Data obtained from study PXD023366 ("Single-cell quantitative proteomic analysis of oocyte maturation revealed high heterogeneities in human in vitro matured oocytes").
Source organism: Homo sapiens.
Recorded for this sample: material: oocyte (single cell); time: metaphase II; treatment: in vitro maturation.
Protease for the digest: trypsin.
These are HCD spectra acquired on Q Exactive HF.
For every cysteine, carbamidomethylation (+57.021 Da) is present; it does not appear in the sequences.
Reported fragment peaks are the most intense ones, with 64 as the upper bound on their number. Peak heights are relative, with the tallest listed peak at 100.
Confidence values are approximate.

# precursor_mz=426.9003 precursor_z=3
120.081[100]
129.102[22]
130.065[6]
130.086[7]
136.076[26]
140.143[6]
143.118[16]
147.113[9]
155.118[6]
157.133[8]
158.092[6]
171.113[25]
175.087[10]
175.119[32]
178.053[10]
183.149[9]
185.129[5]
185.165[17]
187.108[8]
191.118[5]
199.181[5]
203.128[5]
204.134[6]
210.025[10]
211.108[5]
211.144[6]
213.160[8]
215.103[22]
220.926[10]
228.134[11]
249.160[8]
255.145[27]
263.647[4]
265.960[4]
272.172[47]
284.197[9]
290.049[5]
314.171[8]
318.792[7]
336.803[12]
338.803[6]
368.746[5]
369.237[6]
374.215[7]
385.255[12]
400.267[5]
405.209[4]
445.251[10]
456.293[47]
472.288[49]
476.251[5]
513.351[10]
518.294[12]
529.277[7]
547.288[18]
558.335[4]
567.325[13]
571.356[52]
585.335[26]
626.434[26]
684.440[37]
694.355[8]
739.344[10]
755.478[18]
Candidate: KFAEAFEAIPR (prob. 99%)
Modified residues: none; Chemical formula: C60H91N15O16; Calculated mass: 1277.6768 Da; Mass error: +1.8 ppm; Intensity explained: 37%; Bonds covered: 7 of 10; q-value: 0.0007; From protein: T-complex protein 1 subunit theta (CCT8, P50990); Protein's organism: Homo sapiens
Fragment annotation:
ion	m/z
immonium F	120.08
y1-17	158.09
y1	175.12
y2-17	255.15
y2	272.17
int. EAI	314.17
y3	385.26
y4	456.29
b4	476.25
b5-18	529.28
b5	547.29
y5-18	567.33
y5	585.34
b6	694.36